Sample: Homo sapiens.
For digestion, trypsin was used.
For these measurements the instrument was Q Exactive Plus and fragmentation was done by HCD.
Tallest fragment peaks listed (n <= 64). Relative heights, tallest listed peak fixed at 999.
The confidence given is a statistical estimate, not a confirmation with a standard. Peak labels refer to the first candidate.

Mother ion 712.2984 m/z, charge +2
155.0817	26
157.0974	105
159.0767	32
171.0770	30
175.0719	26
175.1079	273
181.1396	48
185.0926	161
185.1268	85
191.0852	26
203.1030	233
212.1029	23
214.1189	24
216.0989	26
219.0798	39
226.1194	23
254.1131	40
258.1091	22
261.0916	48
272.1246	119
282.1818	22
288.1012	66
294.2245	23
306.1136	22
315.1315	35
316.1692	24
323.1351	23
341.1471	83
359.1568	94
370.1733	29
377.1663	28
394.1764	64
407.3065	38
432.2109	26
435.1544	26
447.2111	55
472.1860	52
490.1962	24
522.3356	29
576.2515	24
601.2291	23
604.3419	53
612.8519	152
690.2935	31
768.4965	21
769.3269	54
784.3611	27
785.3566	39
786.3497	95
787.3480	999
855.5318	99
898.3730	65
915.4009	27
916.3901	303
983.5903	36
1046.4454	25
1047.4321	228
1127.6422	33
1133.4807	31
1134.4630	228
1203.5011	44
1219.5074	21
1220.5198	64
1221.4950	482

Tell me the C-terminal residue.
R = arginine.

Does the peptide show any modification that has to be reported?
Reportable modification: yes; a heavy SILAC label on R12.

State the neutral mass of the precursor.
With 1.00728 as the proton mass, (m/z − 1.00728) × 2 = 1422.582 Da.

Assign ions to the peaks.
y1	185.1268
y2	316.1692
y3	447.2111
y4	576.2515
y5	690.2935
y6	787.3480
y6 2+	394.1764
y7	916.3901
y8	1047.4321
y9	1134.4630
y10	1221.4950
b2	203.1030
b4	377.1663
y7-H2O	898.3730
b2-H2O	185.0926
b3-H2O	272.1246
b4-H2O	359.1568
b5-H2O	490.1962
a2	175.1079
int(SS)	175.0719
int(SM-CO)	191.0852
int(PN)	212.1029
int(SM)	219.0798
int(ME)	261.0916
int(SSM-H2O)	288.1012
int(SSM)	306.1136
int(EPN-H2O)	323.1351
int(EPN)	341.1471
int(SSME)	435.1544
int(MEPN)	472.1860

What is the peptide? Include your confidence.
  TTSSMEPNEMMR[Label:13C(6)15N(4)]: very strong, 99%

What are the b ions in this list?
b2 and b4.

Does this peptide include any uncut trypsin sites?
The peptide contains none.

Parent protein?
Serine/threonine-protein kinase MARK2 (MARK2, Q7KZI7), residues 701 to 712.

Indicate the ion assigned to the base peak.
m/z 787.3480 represents y6, namely the last 6 residues (PNEMMR), charge 1+.